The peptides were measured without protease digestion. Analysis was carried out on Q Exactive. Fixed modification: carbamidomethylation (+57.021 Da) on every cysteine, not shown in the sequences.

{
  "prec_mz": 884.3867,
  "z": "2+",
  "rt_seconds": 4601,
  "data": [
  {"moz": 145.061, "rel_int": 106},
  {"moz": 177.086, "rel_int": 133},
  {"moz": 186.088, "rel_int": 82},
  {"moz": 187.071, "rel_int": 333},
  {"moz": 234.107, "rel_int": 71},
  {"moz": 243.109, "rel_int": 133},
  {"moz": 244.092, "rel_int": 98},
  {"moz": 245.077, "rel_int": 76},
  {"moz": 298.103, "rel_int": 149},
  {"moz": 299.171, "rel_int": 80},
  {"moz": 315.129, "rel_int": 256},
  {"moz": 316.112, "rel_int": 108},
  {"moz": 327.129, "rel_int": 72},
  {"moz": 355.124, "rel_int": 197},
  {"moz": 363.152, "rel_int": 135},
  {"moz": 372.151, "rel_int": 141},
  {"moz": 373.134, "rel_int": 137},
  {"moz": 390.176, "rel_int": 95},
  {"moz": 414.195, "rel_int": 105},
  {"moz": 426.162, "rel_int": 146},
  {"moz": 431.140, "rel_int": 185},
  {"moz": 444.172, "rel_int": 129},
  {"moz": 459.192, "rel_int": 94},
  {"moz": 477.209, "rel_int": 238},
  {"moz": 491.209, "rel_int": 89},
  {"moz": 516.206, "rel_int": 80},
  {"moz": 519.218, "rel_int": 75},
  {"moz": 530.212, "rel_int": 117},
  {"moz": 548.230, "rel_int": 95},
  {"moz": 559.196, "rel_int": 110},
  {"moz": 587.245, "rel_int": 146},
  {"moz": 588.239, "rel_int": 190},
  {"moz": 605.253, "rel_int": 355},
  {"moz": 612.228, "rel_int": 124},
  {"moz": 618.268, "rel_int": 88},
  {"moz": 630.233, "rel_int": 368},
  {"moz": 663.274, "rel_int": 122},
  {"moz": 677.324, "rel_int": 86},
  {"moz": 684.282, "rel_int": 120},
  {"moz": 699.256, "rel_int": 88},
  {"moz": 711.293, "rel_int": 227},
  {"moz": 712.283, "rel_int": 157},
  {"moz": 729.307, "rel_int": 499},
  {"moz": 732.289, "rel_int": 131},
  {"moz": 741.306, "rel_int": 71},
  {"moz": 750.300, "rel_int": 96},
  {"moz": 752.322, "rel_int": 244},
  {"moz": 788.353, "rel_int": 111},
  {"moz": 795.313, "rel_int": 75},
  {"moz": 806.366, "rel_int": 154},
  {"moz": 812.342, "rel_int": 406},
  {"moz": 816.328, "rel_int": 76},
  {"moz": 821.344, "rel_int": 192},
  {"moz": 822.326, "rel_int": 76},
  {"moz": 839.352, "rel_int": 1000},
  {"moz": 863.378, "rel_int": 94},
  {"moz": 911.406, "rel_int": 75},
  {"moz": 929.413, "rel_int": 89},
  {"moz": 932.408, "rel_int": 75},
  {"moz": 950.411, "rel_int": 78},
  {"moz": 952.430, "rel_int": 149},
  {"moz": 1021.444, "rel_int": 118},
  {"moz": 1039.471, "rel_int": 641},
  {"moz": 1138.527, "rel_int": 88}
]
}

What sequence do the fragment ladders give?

The precursor ion at m/z 884.3867 carries charge 2+, so its neutral mass is 1766.759 Da.

y series from the C-terminal end, starting value H2O + H+ (19.018):
y2 177.086: +158.068 = a gap that may be A + S, or G + T (this step gives no order)
y3 234.107: +57.021 = G
y4 363.152: +129.045 = E
y5 491.209: +128.057 = Q
y6 548.230: +57.021 = G
y7 605.253: +57.023 = G
y8 752.322: +147.069 = F
y9 839.352: +87.030 = S
y10 952.430: +113.078 = L/I
y11 1039.471: +87.041 = S
y12 1138.527: +99.056 = V
From the last y ion up to MH+: 629.24 = an unassigned stretch

Beginning at a proton (1.007), read the b ions from the N-terminus:
b? 187.071: +186.064 = a gap that may be W, or A + D, or E + G (this step gives no order)
b? 316.112: +129.041 = E
b? 431.140: +115.028 = D
b? 559.196: +128.056 = Q
b? 630.233: +71.037 = A
b? 729.307: +99.074 = V
b? 816.328: +87.021 = S
b? 929.413: +113.085 = L/I

Reading, N- to C-terminus: [186.064]EDQAVSLSFGGQEG[158.068] (unresolved stretches are given as masses). L is written for L/I.

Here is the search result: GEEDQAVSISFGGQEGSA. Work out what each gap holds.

186.064 = GE (calculated 186.064)
158.068 = SA (calculated 158.069)
The peptide's calculated mass is 1766.760 Da.

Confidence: near certain
Explained peaks: 839.352 -> y9, 1039.471 -> y11, 729.307 -> b7, 630.233 -> b6, 605.253 -> y7, 187.071 -> b2, 315.129 -> internal-DQA, 752.322 -> y8, 711.293 -> b7-18, 355.124 -> internal-EDQ-18, 821.344 -> y9-18, 431.140 -> b4, 712.283 -> b7-17, 298.103 -> b3-18, 952.430 -> y10, 587.245 -> y7-18, 372.151 -> internal-GGQE, 373.134 -> internal-EDQ, 363.152 -> y4, 243.109 -> internal-GGQ, 177.086 -> y2, 444.172 -> internal-EDQA, 612.228 -> b6-18, 1021.444 -> y11-18, 530.212 -> y6-18, 559.196 -> b5, 316.112 -> b3, 145.061 -> internal-GS, 414.195 -> internal-DQAV, 244.092 -> internal-DQ, 390.176 -> internal-FGGQ, 548.230 -> y6, 929.413 -> b9, 491.209 -> y5, 1138.527 -> y12, 186.088 -> internal-GQ, 299.171 -> internal-QAV, 816.328 -> b8, 822.326 -> y9-17, 245.077 -> internal-ED, 911.406 -> b9-18, 234.107 -> y3